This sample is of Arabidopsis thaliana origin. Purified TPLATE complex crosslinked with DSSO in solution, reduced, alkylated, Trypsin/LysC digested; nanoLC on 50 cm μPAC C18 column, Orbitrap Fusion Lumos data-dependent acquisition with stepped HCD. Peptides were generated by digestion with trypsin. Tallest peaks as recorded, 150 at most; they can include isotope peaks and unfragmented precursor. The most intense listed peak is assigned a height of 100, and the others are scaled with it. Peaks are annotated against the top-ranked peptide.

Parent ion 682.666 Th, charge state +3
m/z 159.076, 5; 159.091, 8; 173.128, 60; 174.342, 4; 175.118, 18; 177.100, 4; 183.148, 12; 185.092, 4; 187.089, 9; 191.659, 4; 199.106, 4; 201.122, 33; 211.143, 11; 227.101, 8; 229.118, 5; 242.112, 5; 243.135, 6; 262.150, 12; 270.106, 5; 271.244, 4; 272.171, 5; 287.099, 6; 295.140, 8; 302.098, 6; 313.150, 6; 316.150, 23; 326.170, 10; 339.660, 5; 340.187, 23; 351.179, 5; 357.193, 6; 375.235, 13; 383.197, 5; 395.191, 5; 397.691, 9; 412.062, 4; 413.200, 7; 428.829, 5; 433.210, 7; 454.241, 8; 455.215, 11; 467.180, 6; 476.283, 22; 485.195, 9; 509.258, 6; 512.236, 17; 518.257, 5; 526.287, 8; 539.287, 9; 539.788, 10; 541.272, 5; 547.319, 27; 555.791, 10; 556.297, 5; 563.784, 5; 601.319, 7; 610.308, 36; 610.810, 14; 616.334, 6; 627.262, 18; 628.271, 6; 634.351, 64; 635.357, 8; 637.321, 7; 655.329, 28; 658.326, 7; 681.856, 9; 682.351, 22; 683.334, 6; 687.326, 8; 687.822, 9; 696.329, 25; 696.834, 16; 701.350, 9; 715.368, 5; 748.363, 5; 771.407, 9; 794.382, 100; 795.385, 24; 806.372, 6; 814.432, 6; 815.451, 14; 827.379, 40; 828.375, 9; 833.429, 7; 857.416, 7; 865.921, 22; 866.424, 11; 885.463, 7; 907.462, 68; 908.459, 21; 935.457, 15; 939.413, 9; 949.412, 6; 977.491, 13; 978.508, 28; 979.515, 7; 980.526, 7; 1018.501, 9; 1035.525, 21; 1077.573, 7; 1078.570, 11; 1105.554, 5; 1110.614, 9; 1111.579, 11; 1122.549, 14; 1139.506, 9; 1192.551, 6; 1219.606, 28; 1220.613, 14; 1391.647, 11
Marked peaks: int(SA) = 159.076; a2 = 173.128; y1 = 175.118; int(PL-CO) = 183.148; int(PS) = 185.092; b2 = 201.122; int(PL) = 211.143; int(ID) = 229.118; int(D[Carbamidomethyl]P-CO) = 242.112; int(LE) = 243.135; y2 = 262.150; int(D[Carbamidomethyl]P) = 270.106; int(PSQ-H2O) = 295.140; int(ED[Carbamidomethyl]) = 302.098; int(PSQ) = 313.150; b3 = 316.150; int(IDP) = 326.170; int(PLE) = 340.187; y3 = 375.235; b4-H2O = 395.191; y7++ = 397.691; b4 = 413.200; y8++ = 454.241; int(DPLE) = 455.215; y4 = 476.283; int(D[Carbamidomethyl]PSQ) = 485.195; y9-H2O++ = 509.258; int(PLED[Carbamidomethyl]) = 512.236; y9++ = 518.257; b5 = 526.287; y5 = 547.319; y11++ = 610.308; y11++ 13C = 610.810; y6-H2O = 616.334; y6 = 634.351; y6 13C = 635.357; b6-H2O = 637.321; b6 = 655.329; y12-H2O++ = 687.326; y12-NH3++ = 687.822; y12++ = 696.329; y12++ 13C = 696.834; y7 = 794.382; y7 13C = 795.385; b7 = 827.379; b7 13C = 828.375; y15-NH3++ = 857.416; y15++ = 865.921; y15++ 13C = 866.424; y8 = 907.462; y8 13C = 908.459; y9-NH3 = 1018.501; y9 = 1035.525; y10 = 1122.549; b10 = 1139.506; y11 = 1219.606; y11 13C = 1220.613; y12 = 1391.647
Rank 1: SIDPLED[Carbamidomethyl]PSQLC[Carbamidomethyl]SATLSR (confidence 0.90)
Mods: carbamidomethylation on D7 and carbamidomethylation on C12
Cleavages seen: 16 of 17
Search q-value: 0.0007
Observed mass: 2044.976 Da